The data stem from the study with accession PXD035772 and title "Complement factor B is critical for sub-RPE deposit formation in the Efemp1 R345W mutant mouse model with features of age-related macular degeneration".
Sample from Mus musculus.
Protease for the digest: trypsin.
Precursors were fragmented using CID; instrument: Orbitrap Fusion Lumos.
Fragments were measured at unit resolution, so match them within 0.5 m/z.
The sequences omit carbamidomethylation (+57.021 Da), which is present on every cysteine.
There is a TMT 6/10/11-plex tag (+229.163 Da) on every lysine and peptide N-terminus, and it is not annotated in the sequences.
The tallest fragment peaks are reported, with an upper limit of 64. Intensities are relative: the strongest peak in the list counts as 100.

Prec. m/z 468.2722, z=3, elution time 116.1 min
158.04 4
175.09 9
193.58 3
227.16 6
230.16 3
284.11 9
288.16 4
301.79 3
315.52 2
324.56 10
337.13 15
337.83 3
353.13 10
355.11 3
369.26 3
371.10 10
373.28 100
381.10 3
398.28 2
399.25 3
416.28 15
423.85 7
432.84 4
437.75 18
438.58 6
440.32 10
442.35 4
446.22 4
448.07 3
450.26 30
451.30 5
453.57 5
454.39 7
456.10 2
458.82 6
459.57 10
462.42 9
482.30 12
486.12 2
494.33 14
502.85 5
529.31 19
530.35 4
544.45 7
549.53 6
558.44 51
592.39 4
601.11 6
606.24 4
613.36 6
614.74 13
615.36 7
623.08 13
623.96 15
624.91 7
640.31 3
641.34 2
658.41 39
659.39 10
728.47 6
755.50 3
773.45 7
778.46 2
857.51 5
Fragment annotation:
175.09 → y1 +R
288.16 → y2 +L
416.28 → y3 +Q
529.31 → y4 +L
658.41 → y5 +E
773.45 → y6 +D
373.28 → b4(2+)
437.75 → b5(2+) +E
494.33 → b6(2+) +L
558.44 → b7(2+) +Q
614.74 → b8(2+) +L
398.28 → y3-18
482.30 → b2-17
613.36 → b3-17
462.42 → parent-18(3+)
530.35 → y4 isotope
659.39 → y5 isotope
Match: RLMDELQLR
Confidence: 99%
Also possible: none found
Modified residues: only the fixed ones | Chemical formula: C57[13C]4H108N17[15N]O17S | Precursor mass error: -1.2 ppm | Share of listed intensity explained: 53% | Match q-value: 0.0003 | From protein: Rod outer segment membrane protein 1 (Rom1, P32958) | Residues: 157-165 | Protein's organism: Mus musculus | Observed mass: 1401.795 Da | Order not shown by the fragments: R1-M3